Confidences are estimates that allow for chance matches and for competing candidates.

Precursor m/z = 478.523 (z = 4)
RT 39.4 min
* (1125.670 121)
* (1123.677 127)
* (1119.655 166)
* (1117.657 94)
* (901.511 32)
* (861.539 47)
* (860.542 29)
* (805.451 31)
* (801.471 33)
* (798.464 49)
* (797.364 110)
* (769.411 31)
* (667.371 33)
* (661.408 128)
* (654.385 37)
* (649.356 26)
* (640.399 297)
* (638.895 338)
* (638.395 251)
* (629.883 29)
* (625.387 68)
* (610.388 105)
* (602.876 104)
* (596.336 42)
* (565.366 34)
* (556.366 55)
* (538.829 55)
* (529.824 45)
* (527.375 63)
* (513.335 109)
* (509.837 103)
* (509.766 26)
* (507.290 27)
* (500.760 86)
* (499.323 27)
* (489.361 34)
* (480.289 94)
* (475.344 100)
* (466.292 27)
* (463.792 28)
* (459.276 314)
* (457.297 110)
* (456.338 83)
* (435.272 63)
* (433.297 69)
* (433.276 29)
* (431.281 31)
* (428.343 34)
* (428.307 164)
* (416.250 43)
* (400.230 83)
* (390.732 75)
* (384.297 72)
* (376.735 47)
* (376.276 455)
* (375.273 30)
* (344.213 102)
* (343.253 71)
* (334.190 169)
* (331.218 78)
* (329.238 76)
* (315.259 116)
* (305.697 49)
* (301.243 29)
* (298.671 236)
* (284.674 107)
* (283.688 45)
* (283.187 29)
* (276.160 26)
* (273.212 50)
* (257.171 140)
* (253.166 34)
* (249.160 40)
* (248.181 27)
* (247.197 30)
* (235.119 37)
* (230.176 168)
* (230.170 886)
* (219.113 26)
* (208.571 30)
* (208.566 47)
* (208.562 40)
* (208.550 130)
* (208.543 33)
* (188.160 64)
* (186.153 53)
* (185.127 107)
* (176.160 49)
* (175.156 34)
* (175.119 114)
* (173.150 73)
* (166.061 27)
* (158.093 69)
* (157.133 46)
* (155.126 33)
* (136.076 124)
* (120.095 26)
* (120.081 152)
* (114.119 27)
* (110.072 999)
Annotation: 110.07 (imm. H) | 136.08 (imm. Y) | 230.17 (cleaved tag) | 257.17 (y(2)++) | 298.67 (b(3)++) | 305.70 (y(3)++) | 331.22 (b(1)) | 334.19 (b(4)++) | 376.28 (y(1)) | 390.73 (b(5)++) | 431.28 (a(2)) | 435.27 (int(HAIL)) | 459.28 (b(2)) | 509.77 (y(6)++) | 513.34 (y(2)) | 596.34 (b(3)) | 610.39 (y(3)) | 649.36 (b(4)-H2O) | 667.37 (b(4))
Rank 1: [+229.1629]-TQHAILYMNPHK[+229.1629] (prob. 0.99)
Theoretical neutral mass: 1910.0602 Da
Bonds covered: 9 of 11
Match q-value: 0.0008
Measured neutral mass: 1910.063 Da

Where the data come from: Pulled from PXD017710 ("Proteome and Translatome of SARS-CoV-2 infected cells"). Taxonomy: Homo sapiens. The sample: run type: fraction series; material: cells; fraction: 7. The proteins were cleaved with trypsin. Run on Q Exactive HF, fragmented with HCD.